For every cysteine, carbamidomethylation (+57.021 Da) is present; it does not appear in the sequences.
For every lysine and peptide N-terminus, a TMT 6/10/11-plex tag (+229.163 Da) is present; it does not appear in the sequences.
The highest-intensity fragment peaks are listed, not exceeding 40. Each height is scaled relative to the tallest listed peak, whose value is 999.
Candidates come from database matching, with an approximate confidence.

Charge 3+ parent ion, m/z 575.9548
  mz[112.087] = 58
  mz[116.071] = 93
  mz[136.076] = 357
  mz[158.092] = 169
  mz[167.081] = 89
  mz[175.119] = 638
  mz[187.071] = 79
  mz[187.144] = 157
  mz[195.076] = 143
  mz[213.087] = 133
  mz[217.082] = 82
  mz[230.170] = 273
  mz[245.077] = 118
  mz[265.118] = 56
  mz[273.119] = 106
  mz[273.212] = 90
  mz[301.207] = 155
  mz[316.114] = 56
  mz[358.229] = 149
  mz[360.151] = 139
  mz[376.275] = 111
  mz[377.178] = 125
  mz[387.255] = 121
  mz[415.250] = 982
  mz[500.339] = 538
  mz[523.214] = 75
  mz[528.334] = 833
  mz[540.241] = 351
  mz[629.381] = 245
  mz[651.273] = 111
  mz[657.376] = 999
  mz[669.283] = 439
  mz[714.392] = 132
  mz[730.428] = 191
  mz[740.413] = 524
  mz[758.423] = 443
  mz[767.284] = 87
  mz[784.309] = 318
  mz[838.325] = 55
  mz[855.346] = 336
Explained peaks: 175.119 (y1 +R); 377.178 (y3 +SD); 540.241 (y4 +Y); 669.283 (y5 +E); 784.309 (y6 +N[Deamidated]); 855.346 (y7 +A); 301.207 (b1 +A); 358.229 (b2 +G); 415.250 (b3 +G); 528.334 (b4 +I); 657.376 (b5 +E); 758.423 (b6 +T); 158.092 (y1-NH3); 273.119 (y2-NH3); 360.151 (y3-NH3); 523.214 (y4-NH3); 651.273 (y5-H2O); 767.284 (y6-NH3); 838.325 (y7-NH3); 740.413 (b6-H2O); 273.212 (a1); 387.255 (a3); 500.339 (a4); 629.381 (a5); 730.428 (a6); 187.071 (int(AN[Deamidated])); 217.082 (int(N[Deamidated]E-CO)); 245.077 (int(N[Deamidated]E)); 316.114 (int(AN[Deamidated]E)); 112.087 (imm R-NH3); 136.076 (imm Y); 230.170 (whole tag)
Best hit: AGGIETIAN[Deamidated]EYSDR (prob. 99%)
Mods: deamidation on N9; Precursor mass error: +0.3 ppm; Bonds covered: 12 of 13; Taxon: Homo sapiens

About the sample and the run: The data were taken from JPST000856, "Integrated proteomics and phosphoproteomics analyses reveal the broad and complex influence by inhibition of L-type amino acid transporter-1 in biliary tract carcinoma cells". Species: Homo sapiens. Sample conditions: strain: KKU-055; material: biliary tract cancer cells; extract: whole proteome. Protease for the digest: trypsin. The experiment used Q Exactive as its mass spectrometer.